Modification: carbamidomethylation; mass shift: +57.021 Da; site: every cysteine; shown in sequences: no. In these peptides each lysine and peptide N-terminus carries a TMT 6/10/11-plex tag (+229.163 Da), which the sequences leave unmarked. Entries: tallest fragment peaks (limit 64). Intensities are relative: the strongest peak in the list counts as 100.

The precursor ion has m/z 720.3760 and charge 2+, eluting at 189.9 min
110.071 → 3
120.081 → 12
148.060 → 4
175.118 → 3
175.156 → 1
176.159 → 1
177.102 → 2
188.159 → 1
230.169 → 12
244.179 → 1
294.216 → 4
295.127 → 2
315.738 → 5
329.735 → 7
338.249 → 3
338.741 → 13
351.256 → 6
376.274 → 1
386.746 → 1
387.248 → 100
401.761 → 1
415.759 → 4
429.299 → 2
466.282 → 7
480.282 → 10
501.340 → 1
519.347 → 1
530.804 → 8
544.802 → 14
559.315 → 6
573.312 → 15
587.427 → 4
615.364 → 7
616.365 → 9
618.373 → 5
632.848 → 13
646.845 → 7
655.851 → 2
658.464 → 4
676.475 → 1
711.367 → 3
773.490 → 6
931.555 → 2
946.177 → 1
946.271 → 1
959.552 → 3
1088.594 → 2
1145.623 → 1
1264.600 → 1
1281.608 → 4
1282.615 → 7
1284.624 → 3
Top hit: KADGEEGFE
Probability correct: 99%
Other candidates: -
Formula: C57[13C]8H100N12[15N]2O22 | Monoisotopic mass: 1438.7346 Da | Precursor mass error: +2.0 ppm | Bonds covered: 8 of 8 | Species: Chlamydomonas reinhardtii | Order not fixed by the main ion series: none
Marked peaks: {"immonium F": 120.081, "y1": 148.060, "intact tag": 230.169, "y2": 295.127, "b4++": 415.759, "b5++": 480.282, "b6++": 544.802, "b7++": 573.312, "b1": 587.427, "b8++": 646.845, "b2": 658.464, "prec-H2O++": 711.367, "b3": 773.490, "a5": 931.555, "b5": 959.552, "b6": 1088.594, "b7": 1145.623}

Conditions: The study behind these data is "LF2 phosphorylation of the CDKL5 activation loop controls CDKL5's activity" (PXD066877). Species: Chlamydomonas reinhardtii. Recorded for this sample: method: TMT 6-plex, Q Exactive Plus. enzyme=trypsin. The data were collected using HCD fragmentation.